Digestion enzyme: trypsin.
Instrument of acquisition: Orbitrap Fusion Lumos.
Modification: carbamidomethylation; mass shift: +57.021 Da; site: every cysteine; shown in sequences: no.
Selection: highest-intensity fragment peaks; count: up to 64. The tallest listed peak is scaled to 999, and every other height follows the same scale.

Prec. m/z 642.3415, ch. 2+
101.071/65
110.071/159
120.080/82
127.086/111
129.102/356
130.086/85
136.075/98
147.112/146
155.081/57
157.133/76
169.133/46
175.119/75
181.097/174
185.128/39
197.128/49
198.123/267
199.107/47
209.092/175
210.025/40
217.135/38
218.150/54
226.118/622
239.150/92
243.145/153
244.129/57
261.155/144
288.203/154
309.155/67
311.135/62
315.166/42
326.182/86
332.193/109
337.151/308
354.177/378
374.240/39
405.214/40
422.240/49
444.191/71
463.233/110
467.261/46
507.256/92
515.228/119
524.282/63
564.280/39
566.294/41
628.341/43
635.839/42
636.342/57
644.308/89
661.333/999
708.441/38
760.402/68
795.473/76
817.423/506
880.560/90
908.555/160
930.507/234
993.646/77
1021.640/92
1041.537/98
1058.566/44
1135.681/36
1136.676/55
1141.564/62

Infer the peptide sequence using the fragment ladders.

Precursor m/z = 642.3415, charge = 2+, neutral mass = 1282.668 Da.

y series, read from the C-terminus, beginning at water plus a proton (19.018):
y1 147.112: +128.094 = K
y2 218.150: +71.038 = A
y3 332.193: +114.043 = N
y4 463.233: +131.040 = M
y5 564.280: +101.047 = T
y6 661.333: +97.053 = P
y7 760.402: +99.069 = V
y8 817.423: +57.021 = G
y9 930.507: +113.084 = L/I
y10 1058.566: +128.059 = Q
Remainder from the last y ion to MH+: 225.11 = a gap that may be P + Q (this step gives no order)

b ions in order from the N-terminus, measured from a proton (1.007):
b? 155.081: +154.074 = a gap that may be G + P (this step gives no order)
b? 226.118: +71.037 = A
b? 354.177: +128.059 = Q
b? 467.261: +113.084 = L/I
b? 524.282: +57.021 = G

From these steps alone: <154.074>AQLGVPTMNAK. Mass does not tell L from I, so L stands for either.

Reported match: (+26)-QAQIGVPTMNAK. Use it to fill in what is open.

154.074: (+26)-Q, 154.074 by calculation
Its calculated mass is 1282.670 Da, and the precursor gives 1282.668.

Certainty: fairly confident
Explained peaks: 101.071 imm. Q; 127.086 a1; 129.102 y1-H2O; 130.086 y1-NH3; 147.112 y1; 155.081 b1; 169.133 int. VP-CO; 181.097 int. PT-H2O; 197.128 int. VP; 198.123 a2; 199.107 int. PT; 209.092 b2-NH3; 218.150 y2; 226.118 b2; 315.166 y3-NH3; 326.182 a3; 332.193 y3; 337.151 b3-NH3; 354.177 b3; 444.191 int. PTMN; 463.233 y4; 467.261 b4; 507.256 b5-NH3; 515.228 int. PTMNA; 524.282 b5; 564.280 y5; 644.308 y6-NH3; 661.333 y6; 760.402 y7; 817.423 y8; 930.507 y9; 1041.537 y10-NH3; 1058.566 y10